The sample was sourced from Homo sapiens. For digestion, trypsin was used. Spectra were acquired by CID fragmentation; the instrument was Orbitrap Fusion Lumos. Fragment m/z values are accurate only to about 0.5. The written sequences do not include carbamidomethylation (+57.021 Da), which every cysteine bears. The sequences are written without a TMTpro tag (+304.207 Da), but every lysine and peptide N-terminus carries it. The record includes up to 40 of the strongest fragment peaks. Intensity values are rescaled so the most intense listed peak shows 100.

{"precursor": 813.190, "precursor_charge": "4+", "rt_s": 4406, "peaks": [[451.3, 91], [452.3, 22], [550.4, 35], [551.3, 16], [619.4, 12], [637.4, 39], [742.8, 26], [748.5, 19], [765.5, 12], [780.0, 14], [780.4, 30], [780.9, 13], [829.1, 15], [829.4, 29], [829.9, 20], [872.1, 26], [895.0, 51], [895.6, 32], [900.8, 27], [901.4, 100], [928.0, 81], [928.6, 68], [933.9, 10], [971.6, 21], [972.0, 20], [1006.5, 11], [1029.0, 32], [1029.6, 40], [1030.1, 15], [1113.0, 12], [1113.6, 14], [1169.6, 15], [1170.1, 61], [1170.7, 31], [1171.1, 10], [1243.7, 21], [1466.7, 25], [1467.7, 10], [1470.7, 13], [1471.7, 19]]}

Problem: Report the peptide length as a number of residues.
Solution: Residue count: 21.

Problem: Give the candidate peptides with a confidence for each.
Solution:
#1 SQVEPADYKADEDPALFQSVK	high

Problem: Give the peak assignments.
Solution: 451.3 y_1, 452.3 y_1+i, 550.4 y_2, 551.3 y_2+i, 619.4 b_3 or y_3-H2O, 637.4 y_3, 748.5 b_4 or y_4-NH3, 765.5 y_4, 971.6 b_12(2+), 1029.0 b_13(2+) or y_13(2+), 1113.0 b_15(2+), 1170.1 b_16(2+)